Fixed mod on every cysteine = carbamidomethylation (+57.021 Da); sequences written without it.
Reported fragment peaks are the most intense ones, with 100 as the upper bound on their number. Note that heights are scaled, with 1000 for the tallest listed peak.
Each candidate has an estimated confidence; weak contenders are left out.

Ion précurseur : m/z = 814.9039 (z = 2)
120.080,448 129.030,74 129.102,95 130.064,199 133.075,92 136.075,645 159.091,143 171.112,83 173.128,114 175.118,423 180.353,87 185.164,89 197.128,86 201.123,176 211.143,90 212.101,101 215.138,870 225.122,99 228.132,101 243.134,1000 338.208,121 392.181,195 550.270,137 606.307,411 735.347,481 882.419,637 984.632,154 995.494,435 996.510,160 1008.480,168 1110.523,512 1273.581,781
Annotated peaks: 120.080 = immonium F; 136.075 = immonium Y; 175.118 = y1; 215.138 = a2; 225.122 = b2-H2O; 243.134 = b2; 338.208 = b3-H2O; 392.181 = IYD internal; 606.307 = y6; 735.347 = y7; 882.419 = y8; 995.494 = y9; 1110.523 = y10; 1273.581 = y11
Leading candidate: ELIYDLFEAATGMR
Certainty: secure
Elemental formula: C73H113N17O23S
Monoisotopic mass: 1627.7916 Da
Error: +1.0 ppm
Intensity explained: 77%
Bonds covered: 8 of 13
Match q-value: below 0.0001
Observed mass: 1627.793 Da
Residues whose order the peaks leave open: E1-L2, A9-M13

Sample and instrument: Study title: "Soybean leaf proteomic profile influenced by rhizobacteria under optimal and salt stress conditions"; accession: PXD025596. Sample from Glycine max. Recorded for this sample: material: leaf; setting: growth chamber, vermiculite; time: 28 days after planting. Protease: trypsin. Instrument = Q Exactive HF.